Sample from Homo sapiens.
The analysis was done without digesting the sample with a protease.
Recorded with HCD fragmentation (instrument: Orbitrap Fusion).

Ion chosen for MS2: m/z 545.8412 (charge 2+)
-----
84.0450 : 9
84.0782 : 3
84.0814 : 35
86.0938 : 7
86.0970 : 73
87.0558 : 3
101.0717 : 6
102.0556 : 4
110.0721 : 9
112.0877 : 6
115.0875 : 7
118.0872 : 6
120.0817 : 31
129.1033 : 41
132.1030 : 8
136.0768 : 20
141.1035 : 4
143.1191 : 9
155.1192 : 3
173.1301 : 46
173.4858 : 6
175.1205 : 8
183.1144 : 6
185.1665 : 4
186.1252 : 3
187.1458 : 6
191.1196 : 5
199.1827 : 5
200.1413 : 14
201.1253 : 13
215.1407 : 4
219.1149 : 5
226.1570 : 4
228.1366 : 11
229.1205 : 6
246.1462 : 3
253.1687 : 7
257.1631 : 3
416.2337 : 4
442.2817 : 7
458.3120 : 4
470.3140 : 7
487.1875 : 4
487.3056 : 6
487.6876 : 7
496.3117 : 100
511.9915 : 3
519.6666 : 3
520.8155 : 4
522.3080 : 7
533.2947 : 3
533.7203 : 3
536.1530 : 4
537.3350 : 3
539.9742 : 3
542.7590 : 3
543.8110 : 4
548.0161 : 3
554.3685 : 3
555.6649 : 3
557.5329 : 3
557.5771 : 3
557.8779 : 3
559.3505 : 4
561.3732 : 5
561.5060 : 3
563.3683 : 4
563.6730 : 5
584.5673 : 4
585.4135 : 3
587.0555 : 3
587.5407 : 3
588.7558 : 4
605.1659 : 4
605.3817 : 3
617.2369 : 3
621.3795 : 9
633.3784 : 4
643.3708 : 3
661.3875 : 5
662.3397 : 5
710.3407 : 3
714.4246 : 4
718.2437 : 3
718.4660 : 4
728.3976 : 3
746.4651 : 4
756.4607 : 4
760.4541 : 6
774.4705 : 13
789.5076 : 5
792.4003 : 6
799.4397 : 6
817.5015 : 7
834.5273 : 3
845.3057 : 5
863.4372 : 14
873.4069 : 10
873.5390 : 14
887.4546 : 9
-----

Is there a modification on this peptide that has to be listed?
Modifications to report: none.

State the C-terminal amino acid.
It is valine (V).

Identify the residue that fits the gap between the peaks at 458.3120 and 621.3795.
Here the gap is 163.0675, a match for tyrosine (Y) with its residue mass of 163.0633.

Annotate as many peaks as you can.
imm(L/I)	86.0970
imm(R-NH3)	112.0877
y1	118.0872
imm(Y)	136.0768
a2	173.1301
b2-H2O	183.1144
b2	201.1253
y2-NH3	257.1631
y4	458.3120
b4	470.3140
b8 2+	487.3056
precursor-NH3 2+	537.3350
a5	605.3817
y5	621.3795
b5	633.3784
a6	718.4660
b6	746.4651
y6-NH3	760.4541
a7	789.5076
b7	817.5015
y7-NH3	873.5390

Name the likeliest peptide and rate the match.
- SILRYLARV (99%)

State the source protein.
Bifunctional glutamate/proline--tRNA ligase (EPRS1, P07814), residues 53 to 61.

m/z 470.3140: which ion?
That peak, m/z 470.3140, is b4: the first 4 residues (SILR), charge 1+.

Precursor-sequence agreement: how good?
Against the calculated m/z of 545.8402, the error is +1.8 ppm.

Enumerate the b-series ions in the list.
b2, b4, b5, b6, b7 and b8.